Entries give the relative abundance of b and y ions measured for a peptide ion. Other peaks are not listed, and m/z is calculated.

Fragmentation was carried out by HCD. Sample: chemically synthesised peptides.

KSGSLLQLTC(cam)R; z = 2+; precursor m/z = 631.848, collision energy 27
moz: 175.119 y: 11 assignment: y1; moz: 216.134 y: 11 assignment: b2; moz: 335.150 y: 7 assignment: y2;
moz: 360.188 y: 3 assignment: b4; moz: 436.197 y: 20 assignment: y3; moz: 473.272 y: 10 assignment: b5;
moz: 549.281 y: 26 assignment: y4; moz: 586.356 y: 17 assignment: b6; moz: 677.340 y: 42 assignment: y5;
moz: 714.414 y: 8 assignment: b7; moz: 790.424 y: 44 assignment: y6; moz: 827.499 y: 7 assignment: b8;
moz: 903.508 y: 19 assignment: y7; moz: 928.546 y: 3 assignment: b9; moz: 990.540 y: 7 assignment: y8;
moz: 1047.562 y: 48 assignment: y9; moz: 1088.577 y: 4 assignment: b10; moz: 1134.594 y: 100 assignment: y10

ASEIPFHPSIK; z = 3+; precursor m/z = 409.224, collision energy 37
moz: 147.113 y: 22 assignment: y1; moz: 159.076 y: 13 assignment: b2; moz: 222.644 y: 1 assignment: y4 2+;
moz: 260.197 y: 17 assignment: y2; moz: 288.119 y: 2 assignment: b3; moz: 291.174 y: 7 assignment: y5 2+;
moz: 347.229 y: 19 assignment: y3; moz: 364.708 y: 2 assignment: y6 2+; moz: 413.235 y: 13 assignment: y7 2+;
moz: 444.282 y: 100 assignment: y4; moz: 581.341 y: 16 assignment: y5; moz: 728.409 y: 13 assignment: y6;
moz: 825.462 y: 22 assignment: y7; moz: 938.546 y: 1 assignment: y8

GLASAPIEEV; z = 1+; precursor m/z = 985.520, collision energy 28
moz: 118.086 y: 3 assignment: y1; moz: 171.113 y: 1 assignment: b2; moz: 242.150 y: 3 assignment: b3;
moz: 247.129 y: 1 assignment: y2; moz: 329.182 y: 2 assignment: b4; moz: 376.171 y: 8 assignment: y3;
moz: 400.219 y: 7 assignment: b5; moz: 489.255 y: 1 assignment: y4; moz: 497.272 y: 3 assignment: b6;
moz: 586.308 y: 100 assignment: y5; moz: 610.356 y: 5 assignment: b7; moz: 657.345 y: 11 assignment: y6;
moz: 739.398 y: 4 assignment: b8; moz: 744.377 y: 2 assignment: y7; moz: 815.415 y: 1 assignment: y8;
moz: 868.441 y: 4 assignment: b9

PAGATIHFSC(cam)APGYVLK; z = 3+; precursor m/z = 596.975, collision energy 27
moz: 147.113 y: 23 assignment: y1; moz: 169.097 y: 50 assignment: b2; moz: 226.119 y: 9 assignment: b3;
moz: 260.197 y: 27 assignment: y2; moz: 297.156 y: 10 assignment: b4; moz: 324.677 y: 66 assignment: b7 2+;
moz: 338.705 y: 6 assignment: y6 2+; moz: 359.265 y: 7 assignment: y3; moz: 374.224 y: 1 assignment: y7 2+;
moz: 398.203 y: 32 assignment: b5; moz: 398.211 y: 32 assignment: b8 2+; moz: 441.727 y: 17 assignment: b9 2+;
moz: 454.239 y: 2 assignment: y8 2+; moz: 497.755 y: 3 assignment: y9 2+; moz: 511.287 y: 12 assignment: b6;
moz: 521.742 y: 9 assignment: b10 2+; moz: 522.329 y: 1 assignment: y4; moz: 557.261 y: 12 assignment: b11 2+;
moz: 571.289 y: 6 assignment: y10 2+; moz: 579.350 y: 2 assignment: y5; moz: 605.787 y: 1 assignment: b12 2+;
moz: 634.298 y: 16 assignment: b13 2+; moz: 639.819 y: 25 assignment: y11 2+; moz: 648.346 y: 15 assignment: b7;
moz: 676.403 y: 38 assignment: y6; moz: 696.361 y: 5 assignment: y12 2+; moz: 715.830 y: 15 assignment: b14 2+;
moz: 746.884 y: 8 assignment: y13 2+; moz: 747.440 y: 13 assignment: y7; moz: 765.364 y: 7 assignment: b15 2+;
moz: 782.403 y: 7 assignment: y14 2+; moz: 810.914 y: 100 assignment: y15 2+; moz: 846.432 y: 88 assignment: y16 2+;
moz: 907.471 y: 13 assignment: y8; moz: 994.503 y: 30 assignment: y9; moz: 1042.477 y: 1 assignment: b10;
moz: 1113.515 y: 6 assignment: b11; moz: 1141.571 y: 20 assignment: y10; moz: 1267.589 y: 1 assignment: b13;
moz: 1278.630 y: 7 assignment: y11; moz: 1430.652 y: 1 assignment: b14

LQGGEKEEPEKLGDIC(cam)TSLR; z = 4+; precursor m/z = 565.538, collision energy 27
moz: 175.119 y: 7 assignment: y1; moz: 238.645 y: 1 assignment: y4 2+; moz: 242.150 y: 21 assignment: b2;
moz: 288.203 y: 2 assignment: y2; moz: 299.171 y: 1 assignment: b3; moz: 318.660 y: 5 assignment: y5 2+;
moz: 375.235 y: 8 assignment: y3; moz: 436.211 y: 1 assignment: b8 2+; moz: 463.578 y: 3 assignment: y12 3+;
moz: 476.283 y: 21 assignment: y4; moz: 504.251 y: 2 assignment: b14 3+; moz: 517.769 y: 3 assignment: y9 2+;
moz: 541.946 y: 1 assignment: b15 3+; moz: 581.816 y: 4 assignment: y10 2+; moz: 592.305 y: 3 assignment: y15 3+;
moz: 613.307 y: 3 assignment: b11 2+; moz: 636.313 y: 19 assignment: y5; moz: 646.337 y: 2 assignment: y11 2+;
moz: 654.326 y: 4 assignment: y17 3+; moz: 673.333 y: 100 assignment: y18 3+; moz: 694.864 y: 16 assignment: y12 2+;
moz: 698.359 y: 1 assignment: b13 2+; moz: 716.020 y: 18 assignment: y19 3+; moz: 742.373 y: 2 assignment: b7;
moz: 749.397 y: 6 assignment: y6; moz: 755.873 y: 7 assignment: b14 2+; moz: 759.385 y: 3 assignment: y13 2+;
moz: 812.415 y: 2 assignment: b15 2+; moz: 823.906 y: 4 assignment: y14 2+; moz: 864.424 y: 3 assignment: y7;
moz: 871.416 y: 2 assignment: b8; moz: 921.446 y: 14 assignment: y8; moz: 1034.530 y: 6 assignment: y9

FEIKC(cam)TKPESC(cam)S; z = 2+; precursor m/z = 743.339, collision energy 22
moz: 266.081 y: 9 assignment: y2; moz: 277.118 y: 28 assignment: b2; moz: 353.113 y: 10 assignment: y3;
moz: 390.202 y: 14 assignment: b3; moz: 518.297 y: 9 assignment: b4; moz: 548.742 y: 17 assignment: y9 2+;
moz: 567.287 y: 6 assignment: b9 2+; moz: 579.208 y: 64 assignment: y5; moz: 605.284 y: 100 assignment: y10 2+;
moz: 610.803 y: 4 assignment: b10 2+; moz: 678.328 y: 9 assignment: b5; moz: 690.818 y: 37 assignment: b11 2+;
moz: 707.303 y: 10 assignment: y6; moz: 779.376 y: 11 assignment: b6; moz: 808.351 y: 13 assignment: y7;
moz: 907.471 y: 46 assignment: b7; moz: 968.381 y: 55 assignment: y8; moz: 1096.476 y: 24 assignment: y9;
moz: 1133.566 y: 13 assignment: b9; moz: 1209.560 y: 12 assignment: y10; moz: 1220.598 y: 7 assignment: b10

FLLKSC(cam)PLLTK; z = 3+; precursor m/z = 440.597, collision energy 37
moz: 147.113 y: 69 assignment: y1; moz: 248.160 y: 100 assignment: y2; moz: 261.160 y: 34 assignment: b2;
moz: 286.194 y: 7 assignment: y5 2+; moz: 361.245 y: 64 assignment: y3; moz: 366.210 y: 1 assignment: y6 2+;
moz: 374.244 y: 4 assignment: b3; moz: 409.726 y: 1 assignment: y7 2+; moz: 473.773 y: 38 assignment: y8 2+;
moz: 474.329 y: 13 assignment: y4; moz: 502.339 y: 2 assignment: b4; moz: 530.315 y: 5 assignment: y9 2+;
moz: 571.381 y: 100 assignment: y5; moz: 586.857 y: 1 assignment: y10 2+; moz: 589.371 y: 2 assignment: b5;
moz: 731.412 y: 22 assignment: y6; moz: 749.401 y: 9 assignment: b6; moz: 818.444 y: 87 assignment: y7;
moz: 946.539 y: 25 assignment: y8; moz: 1059.623 y: 3 assignment: y9

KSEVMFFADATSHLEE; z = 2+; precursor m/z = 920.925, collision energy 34
moz: 148.060 y: 93 assignment: y1; moz: 216.134 y: 43 assignment: b2; moz: 345.177 y: 47 assignment: b3;
moz: 444.245 y: 58 assignment: b4; moz: 527.246 y: 100 assignment: y4; moz: 528.247 y: 39 assignment: b9 2+;
moz: 575.286 y: 33 assignment: b5; moz: 614.278 y: 43 assignment: y5; moz: 715.326 y: 42 assignment: y6;
moz: 722.354 y: 52 assignment: b6; moz: 726.335 y: 34 assignment: b13 2+; moz: 786.363 y: 51 assignment: y7;
moz: 869.423 y: 34 assignment: b7; moz: 901.390 y: 25 assignment: y8; moz: 972.427 y: 55 assignment: y9;
moz: 1055.487 y: 31 assignment: b9; moz: 1314.604 y: 41 assignment: b12; moz: 1397.604 y: 31 assignment: y12